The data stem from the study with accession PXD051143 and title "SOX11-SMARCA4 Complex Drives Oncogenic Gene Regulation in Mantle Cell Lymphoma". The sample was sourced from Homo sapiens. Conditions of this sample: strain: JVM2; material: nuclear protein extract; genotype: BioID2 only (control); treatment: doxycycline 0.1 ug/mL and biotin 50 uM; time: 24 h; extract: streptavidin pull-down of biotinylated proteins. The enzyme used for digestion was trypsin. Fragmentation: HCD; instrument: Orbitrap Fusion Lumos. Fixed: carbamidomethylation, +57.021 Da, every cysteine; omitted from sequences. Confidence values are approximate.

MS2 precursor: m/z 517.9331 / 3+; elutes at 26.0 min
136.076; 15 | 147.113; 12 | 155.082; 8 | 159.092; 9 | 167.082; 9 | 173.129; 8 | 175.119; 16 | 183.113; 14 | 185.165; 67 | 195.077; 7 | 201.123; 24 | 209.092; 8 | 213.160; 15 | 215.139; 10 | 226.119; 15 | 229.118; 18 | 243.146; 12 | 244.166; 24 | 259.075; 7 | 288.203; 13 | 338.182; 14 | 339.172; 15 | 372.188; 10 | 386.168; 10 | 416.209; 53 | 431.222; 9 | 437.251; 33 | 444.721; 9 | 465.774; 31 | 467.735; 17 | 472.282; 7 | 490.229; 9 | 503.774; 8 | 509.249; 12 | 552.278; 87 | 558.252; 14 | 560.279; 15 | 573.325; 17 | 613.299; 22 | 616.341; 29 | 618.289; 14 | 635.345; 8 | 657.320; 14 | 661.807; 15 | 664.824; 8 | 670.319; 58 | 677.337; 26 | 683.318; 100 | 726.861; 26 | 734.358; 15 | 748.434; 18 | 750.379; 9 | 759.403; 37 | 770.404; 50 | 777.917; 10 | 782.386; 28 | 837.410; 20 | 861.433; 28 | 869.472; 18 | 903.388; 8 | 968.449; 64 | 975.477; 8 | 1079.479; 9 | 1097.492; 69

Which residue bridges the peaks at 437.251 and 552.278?
A difference of 115.027 is observed; it matches aspartate (D), residue mass 115.027.

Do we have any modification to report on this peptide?
Modifications to report: none.

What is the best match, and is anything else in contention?
VINKEGEVMDVYR (99%)

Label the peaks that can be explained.
136.076	immonium Y
175.119	y1
185.165	a2
201.123	internal EV-CO
213.160	b2
229.118	internal EV
243.146	internal NK
338.182	y2
372.188	internal NKE
437.251	y3
552.278	y4
613.299	y10^2+
661.807	y11-NH3^2+
670.319	y11^2+
683.318	y5
726.861	y12^2+
770.404	b7
782.386	y6
869.472	b8
968.449	y8
1079.479	y9-H2O
1097.492	y9

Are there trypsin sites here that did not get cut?
Count: 1. Location: after K4.

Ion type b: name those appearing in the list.
b2, b7 and b8.